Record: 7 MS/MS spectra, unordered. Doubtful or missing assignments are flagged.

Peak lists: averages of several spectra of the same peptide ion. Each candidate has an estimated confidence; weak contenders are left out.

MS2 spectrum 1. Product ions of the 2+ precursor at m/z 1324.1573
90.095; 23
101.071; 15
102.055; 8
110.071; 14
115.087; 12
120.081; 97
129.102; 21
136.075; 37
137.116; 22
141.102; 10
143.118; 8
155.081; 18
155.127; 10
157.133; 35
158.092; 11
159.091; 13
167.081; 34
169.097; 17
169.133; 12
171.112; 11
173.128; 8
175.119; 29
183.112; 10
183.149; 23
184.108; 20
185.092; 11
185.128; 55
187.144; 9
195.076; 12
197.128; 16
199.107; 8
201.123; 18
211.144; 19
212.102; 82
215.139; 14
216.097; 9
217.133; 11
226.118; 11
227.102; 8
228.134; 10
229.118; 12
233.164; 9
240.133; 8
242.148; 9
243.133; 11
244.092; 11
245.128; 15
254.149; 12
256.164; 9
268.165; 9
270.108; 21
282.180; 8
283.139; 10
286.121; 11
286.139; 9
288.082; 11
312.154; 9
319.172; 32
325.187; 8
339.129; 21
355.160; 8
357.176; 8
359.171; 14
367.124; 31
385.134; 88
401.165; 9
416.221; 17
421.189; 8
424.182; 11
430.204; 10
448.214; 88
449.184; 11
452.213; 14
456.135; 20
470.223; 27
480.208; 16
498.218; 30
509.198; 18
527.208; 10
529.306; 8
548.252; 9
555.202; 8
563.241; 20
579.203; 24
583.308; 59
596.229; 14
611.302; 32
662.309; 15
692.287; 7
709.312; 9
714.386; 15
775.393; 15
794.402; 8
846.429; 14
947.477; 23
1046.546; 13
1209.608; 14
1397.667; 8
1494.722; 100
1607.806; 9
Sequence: AIFPNPN(+0.98)GDLLPGMYVTALVDEGSR
P(correct): 0.85
Close rivals: AIFPN(+0.98)PNGDLLPGMYVTALVDEGSR (confidence 0.15)
Too few site-determining ions to place the modification firmly.
Bonds covered: 14 of 24
Residues the ladder does not order: A1-I2, F3-L10, G13-M14, G23-S24
Ion assignments for the first candidate: 1494.722 -> y14 | 120.081 -> imm. F | 385.134 -> internal PN(+0.98)GD | 448.214 -> y4 | 185.128 -> b2 | 136.075 -> imm. Y | 157.133 -> a2 | 611.302 -> internal PN(+0.98)GDLL | 319.172 -> y3 | 498.218 -> internal PN(+0.98)GDL | 175.119 -> y1 | 947.477 -> y9 | 270.108 -> internal PN(+0.98)G | 563.241 -> y5 | 662.309 -> y6 | 775.393 -> y7 | 359.171 -> internal FPN | 846.429 -> y8 | 1209.608 -> y11 | 596.229 -> internal PNPN(+0.98)GD | 1046.546 -> y10 | 286.121 -> internal PGM | 424.182 -> internal PNPN(+0.98) | 449.184 -> internal PGMY | 288.082 -> internal N(+0.98)GD | 158.092 -> y1-NH3 | 430.204 -> y4-H2O | 1607.806 -> y15 | 286.139 -> internal GDL | 548.252 -> internal PGMYV | 268.165 -> internal LPG | 401.165 -> internal N(+0.98)GDL | 1397.667 -> y13 | 102.055 -> imm. E

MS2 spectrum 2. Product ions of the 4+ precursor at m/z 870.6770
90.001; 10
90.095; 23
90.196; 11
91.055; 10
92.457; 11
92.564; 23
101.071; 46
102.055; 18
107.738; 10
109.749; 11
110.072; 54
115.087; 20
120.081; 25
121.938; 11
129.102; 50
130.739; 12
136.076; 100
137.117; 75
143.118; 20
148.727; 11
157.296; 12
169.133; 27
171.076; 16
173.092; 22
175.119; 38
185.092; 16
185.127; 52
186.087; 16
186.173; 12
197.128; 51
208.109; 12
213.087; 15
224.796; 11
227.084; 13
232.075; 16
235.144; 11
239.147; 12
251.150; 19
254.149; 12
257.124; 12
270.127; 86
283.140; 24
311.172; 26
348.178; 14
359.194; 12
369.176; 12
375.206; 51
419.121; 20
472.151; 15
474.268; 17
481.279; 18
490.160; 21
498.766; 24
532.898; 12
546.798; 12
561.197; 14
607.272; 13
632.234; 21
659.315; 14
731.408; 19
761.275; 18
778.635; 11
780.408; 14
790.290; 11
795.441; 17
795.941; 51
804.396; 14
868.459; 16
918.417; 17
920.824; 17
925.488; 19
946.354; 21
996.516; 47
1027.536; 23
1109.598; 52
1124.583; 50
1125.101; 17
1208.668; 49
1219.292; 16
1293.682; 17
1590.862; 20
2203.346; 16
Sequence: AC(+57.02)EEAAEGQVVSPVNFN(+0.98)SPGQVVIAGHKEAVER
P(correct): 0.50
Close rivals: AC(+57.02)EEAAEGQVVSPVN(+0.98)FNSPGQVVIAGHKEAVER (confidence 0.45)
Too few site-determining ions to place the modification firmly.
Ion assignments for the first candidate: 110.072 -> imm. H | 1109.598 -> y10 | 1208.668 -> y11 | 996.516 -> y9 | 101.071 -> imm. Q | 175.119 -> y1 | 311.172 -> internal PVN | 120.081 -> imm. F | 283.140 -> internal PGQ | 498.766 -> y9^2 | 490.160 -> b4 | 632.234 -> b6 | 946.354 -> b9 | 419.121 -> internal C(+57.02)EE | 731.408 -> y6 | 925.488 -> y8 | 481.279 -> internal PGQVV | 102.055 -> imm. E | 761.275 -> b7 | 474.268 -> y4 | 1125.101 -> y21^2 | 795.441 -> y15^2 | 868.459 -> y7 | 232.075 -> b2 | 472.151 -> b4-H2O | 561.197 -> b5 | 546.798 -> y10-NH3^2

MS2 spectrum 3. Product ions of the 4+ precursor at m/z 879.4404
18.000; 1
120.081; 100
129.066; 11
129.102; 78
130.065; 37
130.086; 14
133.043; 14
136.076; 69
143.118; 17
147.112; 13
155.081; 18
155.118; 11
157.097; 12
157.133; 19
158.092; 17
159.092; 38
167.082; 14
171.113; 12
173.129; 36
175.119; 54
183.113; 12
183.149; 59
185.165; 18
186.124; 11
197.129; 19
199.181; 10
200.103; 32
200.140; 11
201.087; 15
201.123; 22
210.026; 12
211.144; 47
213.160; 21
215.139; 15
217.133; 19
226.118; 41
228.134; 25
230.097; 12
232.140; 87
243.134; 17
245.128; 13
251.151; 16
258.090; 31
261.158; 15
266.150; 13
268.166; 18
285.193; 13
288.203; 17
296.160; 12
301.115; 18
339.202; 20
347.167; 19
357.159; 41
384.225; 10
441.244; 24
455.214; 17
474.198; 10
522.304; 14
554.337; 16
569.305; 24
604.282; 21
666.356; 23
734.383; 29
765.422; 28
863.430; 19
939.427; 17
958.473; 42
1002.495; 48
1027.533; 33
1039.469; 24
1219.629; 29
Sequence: AGALAGISPMFQPC(+57.02)VVPPKPWTGITGGGYWAN(+0.98)GR
P(correct): 0.90
Bonds covered: 11 of 33
Residues the ladder does not order: A1-G2, L4-A5, S8-V16, P17-I24, T25-Y29, W30-A31
Ion assignments: 120.081 -> imm. F | 232.140 -> y2 | 136.076 -> imm. Y | 175.119 -> y1 | 958.473 -> y18^2 | 357.159 -> internal PC(+57.02)V | 159.092 -> imm. W | 200.103 -> b3 | 1039.469 -> y10 | 441.244 -> b6 | 604.282 -> y5 | 347.167 -> y3 | 158.092 -> y1-NH3 | 554.337 -> b7 | 133.043 -> imm. C(cam) | 129.066 -> b2 | 384.225 -> b5

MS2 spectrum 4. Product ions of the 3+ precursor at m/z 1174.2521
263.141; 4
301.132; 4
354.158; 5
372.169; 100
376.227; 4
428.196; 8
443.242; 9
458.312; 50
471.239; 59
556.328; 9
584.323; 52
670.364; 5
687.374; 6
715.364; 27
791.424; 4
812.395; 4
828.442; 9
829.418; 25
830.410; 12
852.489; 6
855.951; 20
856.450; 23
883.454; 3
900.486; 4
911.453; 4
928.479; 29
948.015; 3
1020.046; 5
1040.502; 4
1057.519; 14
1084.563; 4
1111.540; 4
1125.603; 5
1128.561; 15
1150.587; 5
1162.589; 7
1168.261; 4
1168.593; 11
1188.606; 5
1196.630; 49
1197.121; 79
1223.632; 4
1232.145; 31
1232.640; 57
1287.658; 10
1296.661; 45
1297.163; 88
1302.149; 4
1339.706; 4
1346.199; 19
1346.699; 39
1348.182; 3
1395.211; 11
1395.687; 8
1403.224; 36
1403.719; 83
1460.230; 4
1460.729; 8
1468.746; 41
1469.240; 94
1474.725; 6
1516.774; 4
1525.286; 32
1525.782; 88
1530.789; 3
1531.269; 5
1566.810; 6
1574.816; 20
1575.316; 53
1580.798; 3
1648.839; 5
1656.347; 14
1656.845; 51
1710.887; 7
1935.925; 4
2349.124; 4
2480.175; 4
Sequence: AHYVLMNVEAPQEVIDELETTFRFN(+0.98)DAVIR
P(correct): 0.70
Close rivals: AHYVLMNVEAPQ(+0.98)EVIDELETTFRFNDAVIR (confidence 0.20)
Too few site-determining ions to place the modification firmly.
Ion assignments for the first candidate: 372.169 -> b3 | 1469.240 -> y25^2 | 1297.163 -> y22^2 | 1525.782 -> y26^2 | 1403.719 -> y24^2 | 1197.121 -> y20^2 | 471.239 -> b4 | 1232.640 -> y21^2 | 1575.316 -> y27^2 | 584.323 -> b5 | 1656.845 -> y28^2 | 458.312 -> y4 | 1346.699 -> y23^2 | 928.479 -> b8 | 715.364 -> b6 | 829.418 -> b7 | 856.450 -> y14^2 | 1128.561 -> b10 | 1057.519 -> b9 | 830.410 -> b7 isotope | 1168.593 -> p-NH3^3 | 1395.211 -> y24-NH3^2 | 556.328 -> y5-NH3 | 443.242 -> a4 | 1460.729 -> y25-NH3^2 | 1474.725 -> b25^2 | 687.374 -> a6 | 1566.810 -> y27-NH3^2 | 1020.046 -> y17^2 | 670.364 -> y6-H2O | 1188.606 -> y20-NH3^2 | 354.158 -> b3-H2O | 1150.587 -> y29^3 | 1516.774 -> y26-H2O^2 | 1168.261 -> p-H2O^3 | 900.486 -> a8 | 1460.230 -> y25-H2O^2 | 1040.502 -> b9-NH3 | 376.227 -> internal YVL | 812.395 -> b7-NH3 | 301.132 -> internal HY | 1111.540 -> b10-NH3 | 1084.563 -> y18^2 | 911.453 -> b8-NH3 | 263.141 -> internal YV | 1223.632 -> y21-H2O^2

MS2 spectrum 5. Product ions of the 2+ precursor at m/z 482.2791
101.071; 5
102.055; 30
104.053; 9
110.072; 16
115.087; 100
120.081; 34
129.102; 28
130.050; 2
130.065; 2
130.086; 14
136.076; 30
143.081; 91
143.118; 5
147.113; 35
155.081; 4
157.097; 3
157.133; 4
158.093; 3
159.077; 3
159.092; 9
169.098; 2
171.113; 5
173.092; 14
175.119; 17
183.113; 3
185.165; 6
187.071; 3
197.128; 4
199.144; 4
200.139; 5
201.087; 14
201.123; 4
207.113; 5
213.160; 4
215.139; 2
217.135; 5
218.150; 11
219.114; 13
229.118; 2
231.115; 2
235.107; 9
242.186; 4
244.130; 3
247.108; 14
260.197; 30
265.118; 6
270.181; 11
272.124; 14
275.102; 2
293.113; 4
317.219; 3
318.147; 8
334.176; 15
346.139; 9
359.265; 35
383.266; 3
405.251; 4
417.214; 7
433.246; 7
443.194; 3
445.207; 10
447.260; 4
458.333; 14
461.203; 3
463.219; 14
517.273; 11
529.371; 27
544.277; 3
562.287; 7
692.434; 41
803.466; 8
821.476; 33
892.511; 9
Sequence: AAEYAVVLK
P(correct): 0.99
Bonds covered: 8 of 8
Residues the ladder does not order: none
Ion assignments: 115.087 -> a2 | 143.081 -> b2 | 692.434 -> y6 | 359.265 -> y3 | 147.113 -> y1 | 821.476 -> y7 | 260.197 -> y2 | 136.076 -> imm. Y | 102.055 -> imm. E | 129.102 -> y1-H2O | 529.371 -> y5 | 334.176 -> internal YAV | 458.333 -> y4 | 173.092 -> internal AE-CO | 130.086 -> y1-NH3 | 201.087 -> internal AE | 463.219 -> internal EYAV | 272.124 -> b3 | 270.181 -> internal AVV | 892.511 -> y8 | 235.107 -> internal YA | 803.466 -> y7-H2O | 433.246 -> internal YAVV | 265.118 -> internal EY-CO | 185.165 -> internal VL-CO | 207.113 -> internal YA-CO | 171.113 -> internal AV | 143.118 -> internal AV-CO | 242.186 -> y2-H2O | 293.113 -> internal EY | 213.160 -> internal VL | 199.144 -> internal VV | 244.130 -> a3 | 383.266 -> internal AVVL | 275.102 -> internal EY-H2O

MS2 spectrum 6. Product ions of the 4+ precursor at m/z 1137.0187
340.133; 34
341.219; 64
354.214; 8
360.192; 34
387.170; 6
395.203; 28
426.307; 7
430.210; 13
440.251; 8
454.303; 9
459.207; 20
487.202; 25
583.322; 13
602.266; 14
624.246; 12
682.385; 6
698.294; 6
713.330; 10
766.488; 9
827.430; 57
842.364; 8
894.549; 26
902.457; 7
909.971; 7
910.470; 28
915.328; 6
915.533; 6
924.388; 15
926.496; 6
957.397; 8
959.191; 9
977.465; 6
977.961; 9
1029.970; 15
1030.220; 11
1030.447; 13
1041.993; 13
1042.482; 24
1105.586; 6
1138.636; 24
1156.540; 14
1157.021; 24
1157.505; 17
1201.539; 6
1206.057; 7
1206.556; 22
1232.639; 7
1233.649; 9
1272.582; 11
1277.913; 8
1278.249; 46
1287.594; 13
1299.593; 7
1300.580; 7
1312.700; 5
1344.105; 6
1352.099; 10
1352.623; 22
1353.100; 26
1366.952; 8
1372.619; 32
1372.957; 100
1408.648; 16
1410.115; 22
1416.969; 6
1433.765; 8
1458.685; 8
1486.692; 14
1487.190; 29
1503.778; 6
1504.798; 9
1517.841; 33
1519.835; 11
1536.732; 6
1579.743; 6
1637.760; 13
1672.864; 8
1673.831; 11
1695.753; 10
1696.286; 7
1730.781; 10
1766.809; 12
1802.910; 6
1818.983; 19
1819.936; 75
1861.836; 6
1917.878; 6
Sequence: ANIMPGEPGFAADDSVGVLEYVN(+0.98)DEGVTVREEMKPEMGDYGR
P(correct): 0.85
Bonds covered: 16 of 41
Residues the ladder does not order: A1-M4, P5-E7, P8-A11, D14-S15, V18-L19, E20-Y21, N23-D24, G26-K34, P35-E36, M37-D39, Y40-R42
Ion assignments: 1372.957 -> y38^3 isotope | 1278.249 -> y35^3 | 1372.619 -> y38^3 | 1487.190 -> y26^2 | 395.203 -> y3 | 1157.021 -> y20^2 | 1042.482 -> y18^2 isotope | 1352.623 -> y23^2 | 1206.556 -> y21^2 | 1157.505 -> y20^2 isotope | 924.388 -> y8 | 1156.540 -> b12 | 430.210 -> b4 | 1041.993 -> y18^2 | 1637.760 -> y29^2 | 713.330 -> b7 | 1730.781 -> y31^2 | 977.961 -> y17^2 isotope | 1458.685 -> y25^2 | 977.465 -> y17^2 | 698.294 -> y6 | 1579.743 -> y13-H2O | 1344.105 -> y23-NH3^2 | 1536.732 -> y27^2

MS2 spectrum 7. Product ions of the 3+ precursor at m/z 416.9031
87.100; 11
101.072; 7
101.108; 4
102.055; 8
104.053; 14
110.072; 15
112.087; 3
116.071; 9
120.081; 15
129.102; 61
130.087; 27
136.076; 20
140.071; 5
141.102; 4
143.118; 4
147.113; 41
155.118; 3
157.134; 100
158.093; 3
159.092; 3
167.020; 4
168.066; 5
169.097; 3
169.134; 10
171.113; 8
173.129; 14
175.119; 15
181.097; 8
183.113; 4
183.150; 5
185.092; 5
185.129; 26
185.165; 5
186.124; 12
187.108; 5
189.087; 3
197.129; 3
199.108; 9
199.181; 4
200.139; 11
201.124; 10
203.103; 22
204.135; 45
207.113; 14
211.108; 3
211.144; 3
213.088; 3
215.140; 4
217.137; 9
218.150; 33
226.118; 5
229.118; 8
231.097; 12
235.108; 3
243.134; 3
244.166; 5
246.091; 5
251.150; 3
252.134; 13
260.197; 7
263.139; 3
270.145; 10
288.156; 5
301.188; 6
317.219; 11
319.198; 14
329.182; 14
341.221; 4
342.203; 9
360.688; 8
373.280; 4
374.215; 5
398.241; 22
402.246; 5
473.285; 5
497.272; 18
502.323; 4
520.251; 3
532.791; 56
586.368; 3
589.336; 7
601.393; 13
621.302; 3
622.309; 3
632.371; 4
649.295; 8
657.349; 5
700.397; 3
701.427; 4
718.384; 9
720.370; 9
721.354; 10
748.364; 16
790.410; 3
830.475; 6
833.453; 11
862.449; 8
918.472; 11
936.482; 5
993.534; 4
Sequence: ALAYEREVLGK
P(correct): 0.99
Bonds covered: 8 of 10
Residues the ladder does not order: R6-V8
Ion assignments: 157.134 -> a2 | 129.102 -> y1-H2O | 532.791 -> y9^2 | 204.135 -> y2 | 147.113 -> y1 | 130.087 -> y1-NH3 | 185.129 -> b2 | 136.076 -> imm. Y | 497.272 -> y8^2 | 186.124 -> y2-H2O | 317.219 -> y3 | 342.203 -> internal EVL | 102.055 -> imm. E | 589.336 -> y10^2 | 830.475 -> y7 | 187.108 -> y2-NH3 | 701.427 -> y6 | 993.534 -> y8 | 101.108 -> imm. K | 520.251 -> internal AYER | 112.087 -> imm. R-NH3

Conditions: The sample derives from Escherichia coli. Ion dissociation was performed by HCD.